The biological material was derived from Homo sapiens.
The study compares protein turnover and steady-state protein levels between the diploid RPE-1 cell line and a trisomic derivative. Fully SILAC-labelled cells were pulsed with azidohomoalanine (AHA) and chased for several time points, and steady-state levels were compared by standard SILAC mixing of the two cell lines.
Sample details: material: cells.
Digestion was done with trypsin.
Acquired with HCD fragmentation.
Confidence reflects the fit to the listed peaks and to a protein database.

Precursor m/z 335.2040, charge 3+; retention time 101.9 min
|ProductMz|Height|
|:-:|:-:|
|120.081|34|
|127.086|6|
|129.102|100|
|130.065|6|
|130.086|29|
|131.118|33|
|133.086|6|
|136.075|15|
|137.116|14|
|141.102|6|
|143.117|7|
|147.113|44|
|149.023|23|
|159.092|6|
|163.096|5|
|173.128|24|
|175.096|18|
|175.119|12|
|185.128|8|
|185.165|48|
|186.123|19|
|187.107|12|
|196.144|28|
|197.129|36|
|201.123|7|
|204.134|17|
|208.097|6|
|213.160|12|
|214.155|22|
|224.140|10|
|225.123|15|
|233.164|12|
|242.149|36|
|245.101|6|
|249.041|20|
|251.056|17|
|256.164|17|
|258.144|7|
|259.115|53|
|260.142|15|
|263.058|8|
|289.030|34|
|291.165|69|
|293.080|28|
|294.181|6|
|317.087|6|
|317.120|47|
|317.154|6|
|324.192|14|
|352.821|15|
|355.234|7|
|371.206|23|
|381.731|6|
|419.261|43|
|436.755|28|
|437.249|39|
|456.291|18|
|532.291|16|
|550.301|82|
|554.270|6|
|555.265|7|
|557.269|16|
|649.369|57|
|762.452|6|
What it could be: {"LQLVMKSGK": 0.99}
PTMs: none | Theoretical neutral mass: 1002.5896 Da | Protein: Large ribosomal subunit protein eL30 (RPL30, P62888) | Observed mass: 1002.590 Da | Stretches of unproven order: L1-Q2
Identified fragments: 129.102 [y1-H2O] | 550.301 [y5] | 291.165 [y3] | 649.369 [y6] | 147.113 [y1] | 419.261 [y4] | 437.249 [y8-NH3(2+)] | 242.149 [b2] | 130.086 [y1-NH3] | 436.755 [y8-H2O(2+)] | 214.155 [a2] | 186.123 [y2-H2O] | 204.134 [y2] | 532.291 [y5-H2O] | 225.123 [b2-NH3] | 187.107 [y2-NH3] | 224.140 [b2-H2O] | 355.234 [b3] | 381.731 [y7(2+)] | 762.452 [y7]